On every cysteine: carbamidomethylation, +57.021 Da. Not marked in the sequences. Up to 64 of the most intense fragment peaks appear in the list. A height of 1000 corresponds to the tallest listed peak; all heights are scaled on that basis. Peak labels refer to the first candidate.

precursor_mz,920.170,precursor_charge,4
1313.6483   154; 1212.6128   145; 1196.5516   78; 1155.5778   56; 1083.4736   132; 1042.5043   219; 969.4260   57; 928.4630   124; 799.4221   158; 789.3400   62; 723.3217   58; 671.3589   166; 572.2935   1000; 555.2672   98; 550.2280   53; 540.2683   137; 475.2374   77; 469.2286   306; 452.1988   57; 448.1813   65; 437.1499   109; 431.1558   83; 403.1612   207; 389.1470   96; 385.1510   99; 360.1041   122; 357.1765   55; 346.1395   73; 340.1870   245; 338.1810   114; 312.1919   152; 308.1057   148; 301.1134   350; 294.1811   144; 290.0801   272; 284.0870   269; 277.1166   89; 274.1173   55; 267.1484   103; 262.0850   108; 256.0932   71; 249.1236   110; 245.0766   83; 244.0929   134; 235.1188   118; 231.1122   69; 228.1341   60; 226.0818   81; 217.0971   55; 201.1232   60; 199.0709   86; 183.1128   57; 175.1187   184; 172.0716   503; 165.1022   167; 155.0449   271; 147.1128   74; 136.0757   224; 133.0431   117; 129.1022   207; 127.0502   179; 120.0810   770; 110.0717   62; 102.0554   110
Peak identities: 175.1187 y1 | 338.1810 y2 | 475.2374 y3 | 572.2935 y4 | 671.3589 y5 | 799.4221 y6 | 267.1484 y6³⁺ | 928.4630 y7 | 1042.5043 y8 | 1155.5778 y9 | 1212.6128 y10 | 1313.6483 y11 | 172.0716 b2 | 301.1134 b3 | 448.1813 b4 | 555.2672 y4-NH3 | 155.0449 b2-NH3 | 284.0870 b3-NH3 | 431.1558 b4-NH3 | 226.0818 int(NE-H2O) | 228.1341 int(LN) | 235.1188 int(PH) | 244.0929 int(NE) | 245.0766 int(DE) | 249.1236 int(EF-CO) | 262.0850 int(CE-CO) | 277.1166 int(EF) | 290.0801 int(CE) | 308.1057 int(FC) | 357.1765 int(IQD) | 360.1041 int(DED) | 389.1470 int(CEV) | 437.1499 int(FCE) | 102.0554 imm E | 110.0717 imm H | 120.0810 imm F | 133.0431 imm C(cam) | 136.0757 imm Y
Potential peptides:
#1 GNEFFCEVDEDYIQDKFN[+0.9840]LTGLNEQVPHYR (prob. 0.35)
#2 GNEFFCEVDEDYIQDKFNLTGLNEQVPHYR selected as M+1 (prob. 0.30)
#3 GNEFFCEVDEDYIQ[+0.9840]DKFNLTGLNEQVPHYR (prob. 0.20)
Protein's organism: Homo sapiens
Neutral mass: 3676.651 Da

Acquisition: The material is from Homo sapiens. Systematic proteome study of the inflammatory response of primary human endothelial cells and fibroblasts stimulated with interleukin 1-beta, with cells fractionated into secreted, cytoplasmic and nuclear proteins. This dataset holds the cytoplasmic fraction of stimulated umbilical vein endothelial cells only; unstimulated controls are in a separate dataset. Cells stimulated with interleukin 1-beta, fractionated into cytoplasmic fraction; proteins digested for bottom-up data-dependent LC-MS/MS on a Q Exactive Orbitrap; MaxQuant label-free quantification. Experimental condition: strain: HUVEC (primary human umbilical vein endothelial cells); material: endothelial cells; treatment: interleukin 1-beta; extract: cytoplasmic fraction; method: Q Exactive, data-dependent acquisition, label-free. Proteolysis was carried out with trypsin. Precursor fragmentation: HCD.